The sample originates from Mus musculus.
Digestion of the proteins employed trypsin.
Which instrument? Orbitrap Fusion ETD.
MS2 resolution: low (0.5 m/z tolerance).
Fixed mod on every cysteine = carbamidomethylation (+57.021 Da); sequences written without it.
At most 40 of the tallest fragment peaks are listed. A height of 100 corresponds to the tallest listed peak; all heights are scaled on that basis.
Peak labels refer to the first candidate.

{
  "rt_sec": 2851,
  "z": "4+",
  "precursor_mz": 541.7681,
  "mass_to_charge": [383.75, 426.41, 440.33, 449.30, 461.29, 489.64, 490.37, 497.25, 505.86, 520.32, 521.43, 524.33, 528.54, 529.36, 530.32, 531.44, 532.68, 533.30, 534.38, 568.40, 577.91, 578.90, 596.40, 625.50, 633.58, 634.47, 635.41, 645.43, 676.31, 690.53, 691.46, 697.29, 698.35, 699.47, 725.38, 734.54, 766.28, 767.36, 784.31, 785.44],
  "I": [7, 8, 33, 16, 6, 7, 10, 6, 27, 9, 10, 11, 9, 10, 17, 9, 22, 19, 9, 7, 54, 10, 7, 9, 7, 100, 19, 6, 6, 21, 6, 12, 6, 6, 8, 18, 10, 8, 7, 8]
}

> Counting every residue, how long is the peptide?
18 residues in total.

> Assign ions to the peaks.
577.91 = y9^2 | 634.47 = y10^2 | 734.54 = y12^2 | 568.40 = b5 | 697.29 = b6 | 784.31 = b7 | 449.30 = b8^2 | 505.86 = b9^2 | 785.44 = b14^2 | 766.28 = b7-18 | 698.35 = b6 M+1

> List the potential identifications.
HTESLESLLSKSQEYEQR
Assignment confidence: near certain, 99%

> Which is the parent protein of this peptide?
Cytoskeleton-associated protein 4 (Ckap4, Q8BMK4), residues 410 to 427.

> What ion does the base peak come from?
The m/z 634.47 peak is y10^2, meaning the last 10 residues (LSKSQEYEQR), charge 2+.